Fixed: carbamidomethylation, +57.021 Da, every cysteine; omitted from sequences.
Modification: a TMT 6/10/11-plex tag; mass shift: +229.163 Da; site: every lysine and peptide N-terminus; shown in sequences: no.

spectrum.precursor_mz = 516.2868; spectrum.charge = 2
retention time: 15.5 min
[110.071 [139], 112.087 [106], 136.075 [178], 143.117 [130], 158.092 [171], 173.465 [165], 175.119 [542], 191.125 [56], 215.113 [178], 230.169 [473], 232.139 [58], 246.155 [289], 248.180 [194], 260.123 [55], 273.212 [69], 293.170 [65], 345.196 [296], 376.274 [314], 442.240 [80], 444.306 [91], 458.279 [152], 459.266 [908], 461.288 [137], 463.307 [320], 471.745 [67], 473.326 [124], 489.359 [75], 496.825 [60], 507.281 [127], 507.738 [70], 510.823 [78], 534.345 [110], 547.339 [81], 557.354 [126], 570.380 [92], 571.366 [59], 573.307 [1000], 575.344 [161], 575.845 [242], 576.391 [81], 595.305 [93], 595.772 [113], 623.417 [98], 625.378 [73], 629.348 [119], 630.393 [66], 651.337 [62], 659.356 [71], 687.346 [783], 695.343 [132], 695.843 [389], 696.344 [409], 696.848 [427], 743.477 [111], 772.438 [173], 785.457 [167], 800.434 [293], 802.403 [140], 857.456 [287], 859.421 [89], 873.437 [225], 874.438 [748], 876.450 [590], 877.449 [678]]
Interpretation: DLDNLGR, probability 98%
Modified residues: only the fixed ones
Molecular formula: C40[13C]4H75N12[15N]O15
Calculated mass: 1030.5610 Da
Share of listed intensity explained: 41%
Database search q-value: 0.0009
Protein's organism: Chaetomium thermophilum
Observed mass: 1030.559 Da
Stretches of unproven order: none
Identified fragments:
[110.071 [139] (unassigned), 112.087 [106] (Imm-R-NH3), 136.075 [178] (unassigned), 143.117 [130] (unassigned), 158.092 [171] (y1-NH3), 173.465 [165] (unassigned), 175.119 [542] (y1), 191.125 [56] (unassigned), 215.113 [178] (y2-NH3), 230.169 [473] (tag ion), 232.139 [58] (y2), 246.155 [289] (unassigned), 248.180 [194] (unassigned), 260.123 [55] (unassigned), 273.212 [69] (unassigned), 293.170 [65] (unassigned), 345.196 [296] (b1), 376.274 [314] (unassigned), 442.240 [80] (y4-NH3), 444.306 [91] (unassigned), 458.279 [152] (b2), 459.266 [908] (y4), 461.288 [137] (unassigned), 463.307 [320] (unassigned), 471.745 [67] (unassigned), 473.326 [124] (unassigned), 489.359 [75] (unassigned), 496.825 [60] (unassigned), 507.281 [127] (p-H2O^2), 507.738 [70] (unassigned), 510.823 [78] (unassigned), 534.345 [110] (unassigned), 547.339 [81] (unassigned), 557.354 [126] (unassigned), 570.380 [92] (unassigned), 571.366 [59] (unassigned), 573.307 [1000] (b3), 575.344 [161] (unassigned), 575.845 [242] (unassigned), 576.391 [81] (unassigned), 595.305 [93] (unassigned), 595.772 [113] (unassigned), 623.417 [98] (unassigned), 625.378 [73] (unassigned), 629.348 [119] (unassigned), 630.393 [66] (unassigned), 651.337 [62] (unassigned), 659.356 [71] (a4), 687.346 [783] (b4), 695.343 [132] (unassigned), 695.843 [389] (unassigned), 696.344 [409] (unassigned), 696.848 [427] (unassigned), 743.477 [111] (unassigned), 772.438 [173] (a5), 785.457 [167] (unassigned), 800.434 [293] (b5), 802.403 [140] (unassigned), 857.456 [287] (b6), 859.421 [89] (unassigned), 873.437 [225] (unassigned), 874.438 [748] (unassigned), 876.450 [590] (unassigned), 877.449 [678] (unassigned)]

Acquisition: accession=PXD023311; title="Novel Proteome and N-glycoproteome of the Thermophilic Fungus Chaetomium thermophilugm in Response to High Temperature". Sample organism: Thermochaetoides thermophila. Experimental condition: strain: CGMCC 3.17990; material: mycelium; medium: CCM medium; time: 3 days growth; temperature: 30, 50 and 55 °C mixed in one TMT set; fraction: 9. Cleaved with trypsin. The mass spectrometer used was Q Exactive Plus, with HCD as the fragmentation method.